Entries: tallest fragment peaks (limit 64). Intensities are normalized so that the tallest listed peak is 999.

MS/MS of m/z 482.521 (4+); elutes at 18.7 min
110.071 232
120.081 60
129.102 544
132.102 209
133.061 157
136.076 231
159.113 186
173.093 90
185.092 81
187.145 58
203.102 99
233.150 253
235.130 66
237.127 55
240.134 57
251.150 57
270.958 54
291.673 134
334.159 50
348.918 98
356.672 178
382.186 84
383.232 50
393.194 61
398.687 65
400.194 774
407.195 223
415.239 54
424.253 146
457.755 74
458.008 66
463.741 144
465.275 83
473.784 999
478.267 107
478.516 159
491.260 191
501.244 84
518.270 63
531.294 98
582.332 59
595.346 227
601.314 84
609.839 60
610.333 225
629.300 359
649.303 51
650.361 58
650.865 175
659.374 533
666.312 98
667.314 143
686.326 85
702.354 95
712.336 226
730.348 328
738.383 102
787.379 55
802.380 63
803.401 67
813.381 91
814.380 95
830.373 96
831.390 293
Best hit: ERNPLQKDPQYRRKV
Est. probability: 90%
Modified residues: none
Intensity explained: 40%
Bond coverage: 5 of 14
Protein: Protein phosphatase 1 regulatory subunit 7 (PPP1R7, Q15435)
Residues: 329-343
Species: Homo sapiens
Measured neutral mass: 1926.055 Da
Residues the ladder does not order: E1-N3, P4-L5, P9-V15
Explained peaks:
y7++	473.784
y8++	531.294
y9++	595.346
y10++	659.374
b3	400.194
b5	610.333
b6	738.383
b8++	491.260
y7-NH3++	465.275
y10-H2O++	650.361
y10-NH3++	650.865
b3-H2O	382.186
parent-NH3++++	478.267
imm Y	136.076
parent-NH3++++ M+1	478.516

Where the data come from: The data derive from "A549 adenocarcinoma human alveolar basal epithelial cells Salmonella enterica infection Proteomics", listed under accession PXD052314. Organisms in this study: Escherichia coli and Homo sapiens. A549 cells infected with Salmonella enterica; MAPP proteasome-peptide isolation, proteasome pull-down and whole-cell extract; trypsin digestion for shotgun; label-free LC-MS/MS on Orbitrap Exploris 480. Experimental condition: strain: A549; material: cells. Digestion protocol: none (no protease). Tandem mass spectra were obtained on Orbitrap Exploris 480 by means of HCD fragmentation.